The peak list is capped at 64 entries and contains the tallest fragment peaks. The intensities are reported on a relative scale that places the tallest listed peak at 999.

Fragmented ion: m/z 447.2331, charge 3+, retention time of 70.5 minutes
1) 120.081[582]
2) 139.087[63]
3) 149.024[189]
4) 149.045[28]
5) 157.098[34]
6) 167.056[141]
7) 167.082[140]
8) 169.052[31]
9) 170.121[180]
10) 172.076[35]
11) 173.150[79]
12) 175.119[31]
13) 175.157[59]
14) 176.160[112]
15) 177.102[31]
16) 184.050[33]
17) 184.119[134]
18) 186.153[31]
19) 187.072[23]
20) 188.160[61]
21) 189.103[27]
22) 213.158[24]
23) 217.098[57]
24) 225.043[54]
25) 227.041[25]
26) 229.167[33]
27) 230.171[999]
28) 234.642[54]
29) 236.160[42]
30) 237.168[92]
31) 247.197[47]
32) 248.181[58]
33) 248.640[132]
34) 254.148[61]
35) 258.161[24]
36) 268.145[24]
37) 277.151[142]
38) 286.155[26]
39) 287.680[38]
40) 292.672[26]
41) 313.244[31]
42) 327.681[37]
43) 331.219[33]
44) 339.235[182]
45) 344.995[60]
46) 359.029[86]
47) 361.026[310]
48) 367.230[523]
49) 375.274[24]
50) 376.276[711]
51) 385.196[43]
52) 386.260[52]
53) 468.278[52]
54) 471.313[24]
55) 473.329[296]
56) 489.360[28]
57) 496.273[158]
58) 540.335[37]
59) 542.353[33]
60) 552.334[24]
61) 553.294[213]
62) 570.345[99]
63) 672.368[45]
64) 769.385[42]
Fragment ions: {"immonium F": 120.081, "b1++": 184.119, "int. EG": 187.072, "tag ion": 230.171, "y2++": 237.168, "b2++": 248.640, "b3-H2O++": 268.145, "b3++": 277.151, "a1": 339.235, "b1": 367.230, "y1": 376.276, "b5-H3PO4++": 385.196, "a2": 468.278, "y2": 473.329, "b2": 496.273, "y3-H3PO4": 542.353, "b3": 553.294, "b5-H3PO4": 769.385}
First choice: (+229.16)-HEGFS(+79.97)PK(+229.16) (confidence 95%)
Chemical formula: C52[13C]8H93N12[15N]2O18P; Precursor mass error: +2.7 ppm; Bonds covered: 5 of 6; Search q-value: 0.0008; Source protein: Sterile alpha motif domain-containing protein 14 (Samd14, Q8K070); Protein's organism: Mus musculus; Precursor neutral mass: 1338.677 Da

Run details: This one is from Mus musculus. Recorded for this sample: material: cultured cortical neurons; time: 14-15 days in vitro; medium: Basal Medium Eagle with B-27, FBS, glucose, L-glutamine; extract: phosphopeptide enrichment; mixed conditions: control vector (channels 126-128C) and Slk knockdown shRNA (channels 129N-131). The sample was digested using trypsin. Fragmentation was carried out by HCD, with Q Exactive as the instrument.